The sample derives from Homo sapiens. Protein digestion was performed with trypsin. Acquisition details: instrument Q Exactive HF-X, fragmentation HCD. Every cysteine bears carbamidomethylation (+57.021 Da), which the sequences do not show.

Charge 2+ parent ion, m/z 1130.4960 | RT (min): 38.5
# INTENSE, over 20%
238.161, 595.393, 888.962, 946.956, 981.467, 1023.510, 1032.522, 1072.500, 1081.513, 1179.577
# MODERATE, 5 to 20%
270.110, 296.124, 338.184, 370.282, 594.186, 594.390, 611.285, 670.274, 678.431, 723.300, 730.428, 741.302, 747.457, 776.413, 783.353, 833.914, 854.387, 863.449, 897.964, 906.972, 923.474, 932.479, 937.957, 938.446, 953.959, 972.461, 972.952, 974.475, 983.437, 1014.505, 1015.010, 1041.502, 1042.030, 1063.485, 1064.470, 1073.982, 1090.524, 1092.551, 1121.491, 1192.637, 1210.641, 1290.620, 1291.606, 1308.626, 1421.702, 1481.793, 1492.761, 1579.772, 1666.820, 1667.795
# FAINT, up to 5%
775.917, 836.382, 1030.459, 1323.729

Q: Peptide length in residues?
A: 20 residues long.

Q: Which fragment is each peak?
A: 238.161 (y2 +GR(+6.02)); 370.282 (y3 +K(+4.03)); 595.393 (y5 +PQ); 776.413 (y6 +T(+79.97)); 863.449 (y7 +S); 1092.551 (y9 +TQ); 1179.577 (y10 +S); 1308.626 (y11 +E); 1421.702 (y12 +I); 1492.761 (y13 +A); 1579.772 (y14 +S); 1666.820 (y15 +S); 833.914 (y15 2+); 946.956 (y17 2+ +PE); 1030.459 (y18 2+ +S(+79.97)); 594.186 (b5); 678.431 (y6-H3PO4); 974.475 (y8-NH3); 1210.641 (y11-H3PO4); 1290.620 (y11-H2O); 1291.606 (y11-NH3); 1323.729 (y12-H3PO4); 1481.793 (y14-H3PO4); 897.964 (y17-H3PO4 2+); 937.957 (y17-H2O 2+); 938.446 (y17-NH3 2+); 981.467 (y18-H3PO4 2+); 270.110 (b3-H3PO4); 670.274 (b7-H3PO4); 741.302 (b8-H3PO4); 854.387 (b9-H3PO4); 983.437 (b10-H3PO4); 1081.513 (p-H3PO4 2+); 1121.491 (p-H2O 2+)

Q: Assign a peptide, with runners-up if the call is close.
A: AES(+79.97)PESSAIESTQST(+79.97)PQK(+4.03)GR(+6.02)
Estimated confidence: 0.98

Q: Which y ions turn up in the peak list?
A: y2, y3, y5, y6, y7, y9, y10, y11, y12, y13, y14, y15, y17 and y18.